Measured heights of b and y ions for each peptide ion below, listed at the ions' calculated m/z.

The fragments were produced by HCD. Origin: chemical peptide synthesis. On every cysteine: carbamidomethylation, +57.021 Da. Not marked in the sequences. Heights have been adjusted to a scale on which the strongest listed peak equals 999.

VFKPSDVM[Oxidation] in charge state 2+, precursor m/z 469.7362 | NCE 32
166.05 999 y1+
247.14 110 b2+
265.12 190 y2+
337.68 30 b6++
375.24 50 b3+
380.15 40 y3+
467.18 70 y4+
564.23 709 y5+
674.35 280 b6+
692.33 669 y6+
773.42 170 b7+
839.40 410 y7+

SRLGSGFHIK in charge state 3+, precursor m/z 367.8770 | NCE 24
147.11 779 y1+
199.13 380 y3++
207.63 50 b4++
244.14 420 b2+
260.20 619 y2+
272.67 280 y4++
279.65 50 b6++
301.18 320 y5++
344.69 410 y6++
357.22 200 b3+
373.20 70 y7++
397.26 859 y3+
414.25 999 b4+
421.72 619 b8++
429.75 50 y8++
478.26 90 b9++
501.28 410 b5+
507.80 140 y9++
544.32 360 y4+
558.30 989 b6+
601.35 689 y5+
688.38 200 y6+
705.37 599 b7+
745.40 110 y7+
842.43 80 b8+

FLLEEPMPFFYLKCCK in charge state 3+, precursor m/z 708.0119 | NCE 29
147.11 20 y1+
261.16 859 b2+
307.14 60 y2+
374.24 110 b3+
436.21 10 y6++
467.17 160 y3+
503.29 40 b4+
509.75 20 y7++
583.28 20 y8++
595.27 160 y4+
631.81 999 y9++
697.33 130 y10++
708.35 180 y5+
745.85 949 y11++
810.37 210 y12++
871.42 190 y6+
874.90 300 y13++
931.44 559 y14++
987.98 60 y15++
988.46 60 b15++
1018.48 170 y7+
1165.55 60 y8+
1262.61 579 y9+
1393.65 60 y10+
1490.70 80 y11+

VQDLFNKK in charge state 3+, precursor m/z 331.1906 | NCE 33
147.11 589 y1+
228.13 160 b2+
268.66 100 y4++
275.21 589 y2+
325.21 130 y5++
343.16 380 b3+
382.72 40 y6++
389.25 679 y3+
536.32 999 y4+
649.40 150 y5+
764.43 90 y6+

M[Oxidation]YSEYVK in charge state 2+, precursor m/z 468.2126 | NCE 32
147.11 963 y1+
246.18 470 y2+
311.11 193 b2+
398.14 48 b3+
409.24 361 y3+
527.18 48 b4+
538.29 229 y4+
625.32 999 y5+
788.38 313 y6+

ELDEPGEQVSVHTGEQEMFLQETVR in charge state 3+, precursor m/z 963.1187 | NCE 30
175.12 110 y1+
243.13 110 b2+
358.16 150 b3+
375.24 68 y3+
487.20 41 b4+
504.28 110 y4+
632.34 164 y5+
745.42 192 y6+
852.90 192 y14++
892.49 246 y7+
902.44 41 y15++
945.95 233 y16++
995.49 41 y17++
1023.53 164 y8+
1124.04 41 y19++
1152.57 342 y9+
1201.08 999 y21++
1280.63 55 y10+
1323.11 110 y23++
1409.67 55 y11+
1466.69 192 y12+
1567.74 178 y13+
1704.80 123 y14+

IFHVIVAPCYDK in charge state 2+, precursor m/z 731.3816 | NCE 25
147.11 150 y1+
261.16 170 b2+
262.14 50 y2+
398.22 699 b3+
425.20 40 y3+
497.29 390 b4+
601.31 999 y10++
610.37 280 b5+
674.84 180 y11++
682.29 420 y5+
709.44 180 b6+
753.32 290 y6+
780.48 140 b7+
852.39 350 y7+
965.48 769 y8+
1037.56 40 b9+
1064.54 440 y9+
1201.60 100 y10+
1315.65 50 b11+